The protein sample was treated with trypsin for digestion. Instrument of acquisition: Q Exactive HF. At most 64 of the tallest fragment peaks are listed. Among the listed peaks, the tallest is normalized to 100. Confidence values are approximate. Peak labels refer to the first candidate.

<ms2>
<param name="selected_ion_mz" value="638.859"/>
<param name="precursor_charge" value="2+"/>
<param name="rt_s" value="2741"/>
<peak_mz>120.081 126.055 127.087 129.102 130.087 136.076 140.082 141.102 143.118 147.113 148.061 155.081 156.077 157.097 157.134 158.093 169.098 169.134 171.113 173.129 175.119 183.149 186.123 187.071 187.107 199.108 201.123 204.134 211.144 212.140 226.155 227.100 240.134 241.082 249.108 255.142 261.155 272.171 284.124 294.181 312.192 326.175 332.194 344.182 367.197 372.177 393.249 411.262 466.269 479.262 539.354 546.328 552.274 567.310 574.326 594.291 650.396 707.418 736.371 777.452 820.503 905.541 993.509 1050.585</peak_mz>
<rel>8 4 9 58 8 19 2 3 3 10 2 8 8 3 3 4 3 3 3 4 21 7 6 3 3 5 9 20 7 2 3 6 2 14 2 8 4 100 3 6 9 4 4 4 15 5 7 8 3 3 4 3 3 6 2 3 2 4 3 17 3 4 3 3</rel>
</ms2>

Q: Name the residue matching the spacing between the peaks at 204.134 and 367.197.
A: The two peaks differ by 163.063; this matches tyrosine (Y), residue mass 163.063.

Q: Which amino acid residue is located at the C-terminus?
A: Residue: lysine (K).

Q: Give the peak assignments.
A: 147.11 -> y1 +K, 204.13 -> y2 +G, 367.20 -> y3 +Y, 466.27 -> y4 +V, 567.31 -> y5 +T, 777.45 -> y7 +PI, 905.54 -> y8 +K, 372.18 -> b3 +[Acetyl]-TDI, 129.10 -> y1-H2O, 130.09 -> y1-NH3, 186.12 -> y2-H2O, 187.11 -> y2-NH3, 332.19 -> y6-NH3++, 241.08 -> b2-H2O, 344.18 -> a3, 294.18 -> internal-PIT-H2O, 312.19 -> internal-PIT, 411.26 -> internal-PITV, 574.33 -> internal-PITVY, 136.08 -> imm(Y)

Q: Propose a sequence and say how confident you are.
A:
#1 [Acetyl]-TDIKPITVYGK | 99%